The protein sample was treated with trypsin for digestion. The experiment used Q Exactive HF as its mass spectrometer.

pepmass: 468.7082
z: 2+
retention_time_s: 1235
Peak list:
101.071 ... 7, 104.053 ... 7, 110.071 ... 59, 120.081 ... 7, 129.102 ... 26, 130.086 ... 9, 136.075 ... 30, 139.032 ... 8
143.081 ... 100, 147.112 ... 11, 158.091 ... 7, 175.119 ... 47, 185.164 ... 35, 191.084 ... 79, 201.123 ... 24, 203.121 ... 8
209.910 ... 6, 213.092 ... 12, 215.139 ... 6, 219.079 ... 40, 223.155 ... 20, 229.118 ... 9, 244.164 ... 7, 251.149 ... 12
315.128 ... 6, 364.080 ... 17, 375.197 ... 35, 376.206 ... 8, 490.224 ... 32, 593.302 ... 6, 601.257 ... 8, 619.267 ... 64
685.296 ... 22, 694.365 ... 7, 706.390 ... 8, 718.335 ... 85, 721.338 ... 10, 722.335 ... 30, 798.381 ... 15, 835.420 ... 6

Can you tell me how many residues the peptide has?
It has 8 residues.

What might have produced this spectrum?
SMVEDAER
Match probability: 0.99

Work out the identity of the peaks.
M immonium = 104.053, y1-NH3 = 158.091, y1 = 175.119, a2 = 191.084, int VE-CO = 201.123, b2 = 219.079, int VE = 229.118, y3 = 375.197, y4 = 490.224, y5-H2O = 601.257, y5 = 619.267, y6 = 718.335